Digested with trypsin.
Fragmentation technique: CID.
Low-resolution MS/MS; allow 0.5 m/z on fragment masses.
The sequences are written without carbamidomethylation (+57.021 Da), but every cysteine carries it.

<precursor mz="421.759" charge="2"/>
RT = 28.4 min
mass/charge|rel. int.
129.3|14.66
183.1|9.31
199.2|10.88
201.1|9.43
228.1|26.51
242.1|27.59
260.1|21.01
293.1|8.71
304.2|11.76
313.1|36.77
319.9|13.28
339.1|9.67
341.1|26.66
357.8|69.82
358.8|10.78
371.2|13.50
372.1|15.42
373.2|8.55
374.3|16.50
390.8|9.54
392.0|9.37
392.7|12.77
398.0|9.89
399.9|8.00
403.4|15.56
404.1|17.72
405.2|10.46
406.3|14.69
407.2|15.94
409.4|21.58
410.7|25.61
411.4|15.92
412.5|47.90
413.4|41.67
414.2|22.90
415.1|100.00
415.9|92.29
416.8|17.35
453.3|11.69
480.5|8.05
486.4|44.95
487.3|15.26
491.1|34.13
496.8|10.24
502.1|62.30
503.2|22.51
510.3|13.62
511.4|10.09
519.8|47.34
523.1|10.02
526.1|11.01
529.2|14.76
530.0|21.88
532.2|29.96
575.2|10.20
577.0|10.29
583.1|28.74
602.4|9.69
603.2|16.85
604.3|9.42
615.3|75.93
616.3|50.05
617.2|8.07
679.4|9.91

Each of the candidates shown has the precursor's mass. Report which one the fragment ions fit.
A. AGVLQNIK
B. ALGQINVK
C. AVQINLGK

The answer is A, AGVLQNIK. Matches (b and y ions) = 9 for A, 1 for B and 2 for C.

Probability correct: 95%
Annotated peaks:
260.1	y2
374.3	y3
502.1	y4
615.3	y5
357.8	y6++
228.1	b3
341.1	b4
242.1	y2-H2O
412.5	precursor-H2O++
503.2	y4 13C